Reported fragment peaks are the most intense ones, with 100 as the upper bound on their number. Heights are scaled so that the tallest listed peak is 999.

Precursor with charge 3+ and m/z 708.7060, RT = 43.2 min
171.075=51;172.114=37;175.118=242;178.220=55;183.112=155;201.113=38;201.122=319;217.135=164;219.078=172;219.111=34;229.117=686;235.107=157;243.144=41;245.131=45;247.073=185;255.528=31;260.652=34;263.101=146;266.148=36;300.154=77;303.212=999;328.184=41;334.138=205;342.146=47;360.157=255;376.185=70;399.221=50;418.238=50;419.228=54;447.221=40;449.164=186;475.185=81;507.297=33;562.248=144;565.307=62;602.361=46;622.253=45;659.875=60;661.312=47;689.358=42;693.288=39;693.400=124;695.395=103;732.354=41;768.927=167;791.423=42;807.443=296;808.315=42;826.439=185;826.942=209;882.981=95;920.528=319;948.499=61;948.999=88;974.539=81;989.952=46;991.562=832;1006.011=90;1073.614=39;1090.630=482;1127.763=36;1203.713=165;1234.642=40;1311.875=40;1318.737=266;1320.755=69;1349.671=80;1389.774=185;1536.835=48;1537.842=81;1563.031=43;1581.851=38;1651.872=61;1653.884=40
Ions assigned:
175.118 y1
201.122 a2
217.135 int(ML-CO)
219.078 int(DM-CO)
219.111 int(FA)
229.117 b2
235.107 int(DF-CO)
243.144 int(NK)
245.131 int(ML)
247.073 int(DM)
263.101 int(DF)
300.154 int(ADL)
303.212 y2
328.184 int(DLV)
334.138 int(DFA)
342.146 b3-H2O
360.157 b3
376.185 int(LDF)
399.221 int(ADLV)
418.238 y3
447.221 int(LDFA)
449.164 int(DFAD)
475.185 int(DMLD)
565.307 y4
602.361 y10++
659.875 y11++
693.400 y5
695.395 y12++
768.927 y13++
807.443 y6
826.439 y14++
826.942 y14++ isotope
882.981 y15++
920.528 y7
948.499 y16++
948.999 y16++ isotope
974.539 y8-NH3
991.562 y8
1006.011 y17++
1073.614 y9-NH3
1090.630 y9
1203.713 y10
1318.737 y11
1389.774 y12
1536.835 y13
1537.842 y13 isotope
1651.872 y14
Possible sequences:
1) IDMLDFADLVALNKFDKR [99%]
Modified residues: none
Chemical formula: C96H154N24O28S
Monoisotopic mass: 2123.1085 Da
Precursor error: -5.8 ppm
Share of listed intensity explained: 86%
Backbone bonds with an ion: 17 of 17
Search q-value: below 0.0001
Protein's organism: Flavobacterium johnsoniae
Measured neutral mass: 2123.096 Da

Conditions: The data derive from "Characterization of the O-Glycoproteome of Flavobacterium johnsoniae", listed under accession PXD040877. This one is from Flavobacterium johnsoniae UW101. Experimental condition: strain: UW101; material: soluble fraction; extract: SDS-PAGE gel bands, trypsin digest. Proteins were digested with trypsin. Analysis was carried out on Orbitrap Fusion Lumos.